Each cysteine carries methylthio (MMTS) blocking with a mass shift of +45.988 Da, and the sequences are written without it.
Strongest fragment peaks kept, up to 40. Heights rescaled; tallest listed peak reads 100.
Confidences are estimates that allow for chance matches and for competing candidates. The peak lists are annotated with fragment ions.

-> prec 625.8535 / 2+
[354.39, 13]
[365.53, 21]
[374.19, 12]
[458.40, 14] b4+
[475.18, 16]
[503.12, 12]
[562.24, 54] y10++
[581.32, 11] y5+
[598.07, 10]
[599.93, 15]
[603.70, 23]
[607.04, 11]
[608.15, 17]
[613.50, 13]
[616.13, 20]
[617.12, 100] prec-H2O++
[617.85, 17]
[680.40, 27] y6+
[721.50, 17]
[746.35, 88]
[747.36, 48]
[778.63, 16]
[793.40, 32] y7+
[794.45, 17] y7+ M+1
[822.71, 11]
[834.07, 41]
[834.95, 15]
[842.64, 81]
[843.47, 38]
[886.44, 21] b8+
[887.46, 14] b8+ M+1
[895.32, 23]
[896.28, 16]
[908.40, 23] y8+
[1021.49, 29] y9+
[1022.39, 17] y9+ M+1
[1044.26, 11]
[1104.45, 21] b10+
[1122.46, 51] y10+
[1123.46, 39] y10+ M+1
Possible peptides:
1) KTIDIVTDFAK: 0.50
2) KTLDIVTDFAK: 0.50
These differ only by I and L, which have the same mass.
Neutral mass: 1249.692 Da

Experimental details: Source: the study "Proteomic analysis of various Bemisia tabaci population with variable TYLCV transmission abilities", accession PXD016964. The biological source of the sample is Bemisia tabaci. Recorded for this sample: material: whole adult insects; medium: cotton seedlings. The digesting enzyme was trypsin. The instrument was LTQ Orbitrap Velos. Expect fragment mass errors of up to 0.5 m/z.